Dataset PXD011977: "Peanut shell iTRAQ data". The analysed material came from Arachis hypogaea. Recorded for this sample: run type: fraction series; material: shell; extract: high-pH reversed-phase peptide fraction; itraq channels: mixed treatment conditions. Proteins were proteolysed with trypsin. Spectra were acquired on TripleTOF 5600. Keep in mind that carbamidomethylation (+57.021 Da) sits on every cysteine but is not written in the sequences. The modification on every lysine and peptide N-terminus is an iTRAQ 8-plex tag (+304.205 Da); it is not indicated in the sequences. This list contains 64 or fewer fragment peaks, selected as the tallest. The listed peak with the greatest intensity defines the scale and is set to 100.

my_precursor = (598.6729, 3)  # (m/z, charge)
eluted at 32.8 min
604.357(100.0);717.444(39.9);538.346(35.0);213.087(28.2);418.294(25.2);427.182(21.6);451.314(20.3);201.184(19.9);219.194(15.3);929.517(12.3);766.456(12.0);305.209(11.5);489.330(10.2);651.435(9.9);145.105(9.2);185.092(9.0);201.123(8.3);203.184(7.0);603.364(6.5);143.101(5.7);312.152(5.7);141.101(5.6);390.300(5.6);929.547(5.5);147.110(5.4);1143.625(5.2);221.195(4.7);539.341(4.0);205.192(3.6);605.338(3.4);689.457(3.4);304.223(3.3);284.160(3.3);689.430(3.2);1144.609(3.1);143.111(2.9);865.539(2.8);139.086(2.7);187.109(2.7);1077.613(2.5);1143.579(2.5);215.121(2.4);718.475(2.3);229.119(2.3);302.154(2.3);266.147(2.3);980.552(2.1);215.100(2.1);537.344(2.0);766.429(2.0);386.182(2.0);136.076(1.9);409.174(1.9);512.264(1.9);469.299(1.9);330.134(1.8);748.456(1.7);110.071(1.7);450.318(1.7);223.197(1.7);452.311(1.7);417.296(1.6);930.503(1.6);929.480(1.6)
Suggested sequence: IADIPDVDLSK
Estimated confidence: 0.99
Alternatives: none close
Mods: only the fixed ones; Formula: C66[13C]14H136N18[15N]2O25; Monoisotopic mass: 1793.0396 Da; Precursor mass error: -23.8 ppm; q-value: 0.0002; Stretches of unproven order: none
Fragment assignments:
  185.092 internal PD-CO
  187.109 internal DV-CO
  201.123 internal LS
  213.087 internal PD
  215.100 internal DV
  229.119 internal DI
  305.209 tag ion
  312.152 internal PDV
  390.300 a1
  418.294 b1
  427.182 internal PDVD
  451.314 y1
  452.311 y1 iso1
  489.330 b2
  538.346 y2
  539.341 y2 iso1
  604.357 b3
  651.435 y3
  717.444 b4
  748.456 y4-H2O
  766.456 y4
  929.517 b6
  980.552 y6
  1077.613 y7
  1143.625 b8